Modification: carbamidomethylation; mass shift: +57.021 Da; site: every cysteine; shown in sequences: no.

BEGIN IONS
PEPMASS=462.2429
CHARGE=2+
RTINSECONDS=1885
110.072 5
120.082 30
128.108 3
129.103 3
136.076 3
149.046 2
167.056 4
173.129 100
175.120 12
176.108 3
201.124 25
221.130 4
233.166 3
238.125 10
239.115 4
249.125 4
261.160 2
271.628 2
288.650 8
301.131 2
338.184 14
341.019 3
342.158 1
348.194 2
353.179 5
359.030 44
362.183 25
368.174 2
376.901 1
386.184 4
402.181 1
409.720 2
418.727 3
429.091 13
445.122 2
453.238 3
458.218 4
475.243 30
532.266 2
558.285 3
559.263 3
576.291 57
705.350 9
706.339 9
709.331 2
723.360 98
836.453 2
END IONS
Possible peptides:
  SLFTHYR | 99%
Mods: none
Monoisotopic mass: 922.4661 Da
Intensity explained: 83%
Measured neutral mass: 922.471 Da
Fragment annotation: {"imm. H": 110.07, "imm. F": 120.08, "imm. Y": 136.08, "a(2)": 173.13, "y(1)": 175.12, "b(2)": 201.12, "FT-28 internal": 221.13, "LF-28 internal": 233.17, "TH internal": 239.12, "FT internal": 249.13, "LF internal": 261.16, "y(4)^2+": 288.65, "HY internal": 301.13, "y(2)": 338.18, "b(3)": 348.19, "y(5)-18^2+": 353.18, "y(5)^2+": 362.18, "FTH-18 internal": 368.17, "FTH internal": 386.18, "THY internal": 402.18, "y(6)-18^2+": 409.72, "y(6)^2+": 418.73, "precursor-18^2+": 453.24, "y(3)-17": 458.22, "y(3)": 475.24, "y(4)-18": 558.29, "y(4)-17": 559.26, "y(4)": 576.29, "y(5)-18": 705.35, "y(5)-17": 706.34, "y(5)": 723.36, "y(6)": 836.45}

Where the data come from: Taxon: Homo sapiens. Precursors were fragmented using HCD.